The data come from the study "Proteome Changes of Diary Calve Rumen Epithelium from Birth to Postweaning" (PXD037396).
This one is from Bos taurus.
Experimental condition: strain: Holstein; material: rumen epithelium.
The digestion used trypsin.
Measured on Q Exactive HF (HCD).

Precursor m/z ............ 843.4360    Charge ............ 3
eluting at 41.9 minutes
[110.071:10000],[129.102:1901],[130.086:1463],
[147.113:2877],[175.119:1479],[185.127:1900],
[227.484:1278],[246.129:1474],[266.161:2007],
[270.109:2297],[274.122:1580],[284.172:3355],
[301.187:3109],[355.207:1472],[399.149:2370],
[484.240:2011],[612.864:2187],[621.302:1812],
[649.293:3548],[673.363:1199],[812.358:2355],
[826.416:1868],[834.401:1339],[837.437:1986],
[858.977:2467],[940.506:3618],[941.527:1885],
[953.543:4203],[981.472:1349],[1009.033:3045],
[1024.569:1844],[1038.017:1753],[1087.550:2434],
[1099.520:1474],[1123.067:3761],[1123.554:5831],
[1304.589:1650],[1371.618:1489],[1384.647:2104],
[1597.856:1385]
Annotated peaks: 147.113 -> y1; 284.172 -> y2; 355.207 -> y3; 612.864 -> y11^2+; 858.977 -> y15^2+; 940.506 -> y16^2+; 1009.033 -> y17^2+; 270.109 -> b3; 399.149 -> b4; 649.293 -> b6; 812.358 -> b7; 1304.589 -> b11; 981.472 -> b17^2+; 1038.017 -> b18^2+; 1087.550 -> b19^2+; 1123.067 -> b20^2+; 129.102 -> y1-H2O; 130.086 -> y1-NH3; 266.161 -> y2-H2O; 621.302 -> a6; 837.437 -> p-H2O^3+; 110.071 -> imm. H
Ranked matches:
  GPDELHYTYLDTFGRPVIVAHK, 95%
Modifications: none; Chemical formula: C117H174N30O33; Backbone bonds with an ion: 11 of 21; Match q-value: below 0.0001; Protein: Dolichyl-diphosphooligosaccharide--protein glycosyltransferase subunit 1 (RPN1, A0AAA9TFB6); Neutral mass: 2527.286 Da